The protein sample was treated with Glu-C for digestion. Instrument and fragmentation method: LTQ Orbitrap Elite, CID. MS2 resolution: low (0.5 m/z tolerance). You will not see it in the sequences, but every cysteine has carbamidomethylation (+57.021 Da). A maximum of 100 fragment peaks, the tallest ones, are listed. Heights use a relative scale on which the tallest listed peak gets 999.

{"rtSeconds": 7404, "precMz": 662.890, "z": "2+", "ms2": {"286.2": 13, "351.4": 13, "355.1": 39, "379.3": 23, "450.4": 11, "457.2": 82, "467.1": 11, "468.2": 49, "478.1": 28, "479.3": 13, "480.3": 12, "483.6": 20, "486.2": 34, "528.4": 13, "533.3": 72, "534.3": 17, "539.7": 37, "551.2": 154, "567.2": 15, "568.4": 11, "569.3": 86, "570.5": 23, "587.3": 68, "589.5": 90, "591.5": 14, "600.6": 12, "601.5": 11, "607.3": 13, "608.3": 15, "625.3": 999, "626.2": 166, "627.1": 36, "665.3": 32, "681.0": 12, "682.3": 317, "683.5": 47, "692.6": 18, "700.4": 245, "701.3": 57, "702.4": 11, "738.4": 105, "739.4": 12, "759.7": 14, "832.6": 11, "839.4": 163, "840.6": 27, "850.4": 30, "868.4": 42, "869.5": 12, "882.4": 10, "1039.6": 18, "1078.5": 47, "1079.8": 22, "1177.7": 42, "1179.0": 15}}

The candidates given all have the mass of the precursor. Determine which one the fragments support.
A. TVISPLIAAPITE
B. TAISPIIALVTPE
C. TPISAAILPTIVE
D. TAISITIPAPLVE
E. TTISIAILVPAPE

Best fit: D
In terms of matched b and y ions, the counts are 2 for A, 3 for B, 2 for C, 13 for D and 5 for E.

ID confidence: firm
What each peak is:
| m/z | ion |
|---|---|
| 355.1 | b4-H2O |
| 457.2 | y4 |
| 468.2 | b5-H2O |
| 486.2 | b5 |
| 569.3 | b6-H2O |
| 570.5 | b6-H2O isotope |
| 587.3 | b6 |
| 625.3 | y6 |
| 626.2 | y6 isotope |
| 682.3 | b7-H2O |
| 700.4 | b7 |
| 701.3 | b7 isotope |
| 738.4 | y7 |
| 739.4 | y7 isotope |
| 839.4 | y8 |
| 850.4 | b9-H2O |
| 868.4 | b9 |
| 869.5 | b9 isotope |
| 1078.5 | b11 |
| 1177.7 | b12 |